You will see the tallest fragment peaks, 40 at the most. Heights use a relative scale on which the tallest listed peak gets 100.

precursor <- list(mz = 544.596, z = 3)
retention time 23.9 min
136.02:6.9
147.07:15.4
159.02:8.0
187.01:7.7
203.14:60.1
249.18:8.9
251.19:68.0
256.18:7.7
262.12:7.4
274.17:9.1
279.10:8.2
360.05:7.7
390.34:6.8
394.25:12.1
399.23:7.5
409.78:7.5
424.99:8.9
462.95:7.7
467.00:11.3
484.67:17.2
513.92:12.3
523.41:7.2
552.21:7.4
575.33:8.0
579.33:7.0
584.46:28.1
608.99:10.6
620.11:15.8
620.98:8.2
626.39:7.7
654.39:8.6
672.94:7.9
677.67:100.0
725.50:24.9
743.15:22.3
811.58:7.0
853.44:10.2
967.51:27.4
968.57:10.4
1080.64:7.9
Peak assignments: 147.07 y1; 262.12 y2; 654.39 y5; 725.50 y6; 853.44 y7; 967.51 y8; 484.67 y8^2+; 1080.64 y9; 584.46 y10^2+; 620.11 y11^2+; 677.67 y12^2+; 743.15 y13^2+; 279.10 b2; 394.25 b3; 552.21 b5; 575.33 y10-H2O^2+; 251.19 a2; 136.02 imm(Y); 968.57 y8 isotope
Interpretation: FMDASINQATYKDK [near certain, 99%]
Monoisotopic mass: 1630.7661 Da | Protein's organism: Ruminiclostridium cellulolyticum | Order not shown by the fragments: T10-K12

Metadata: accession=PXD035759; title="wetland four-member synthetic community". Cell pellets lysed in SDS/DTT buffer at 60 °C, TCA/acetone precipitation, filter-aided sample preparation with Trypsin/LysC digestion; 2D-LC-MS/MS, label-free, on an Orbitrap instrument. Conditions of this sample: organism: Ruminiclostridium cellulolyticum + Desulfovibrio vulgaris + Methanospirillum hungatei + Methanosaeta concilii; strain: H10 + Hildenborough + JF-1 + GP6; material: cells (quad-culture cell pellet); medium: modified VM medium with 10 g/L cellulose. Enzyme used for proteolysis: trypsin. MS instrument: LTQ Orbitrap Elite | fragmentation: HCD. Expect fragment mass errors of up to 0.5 m/z.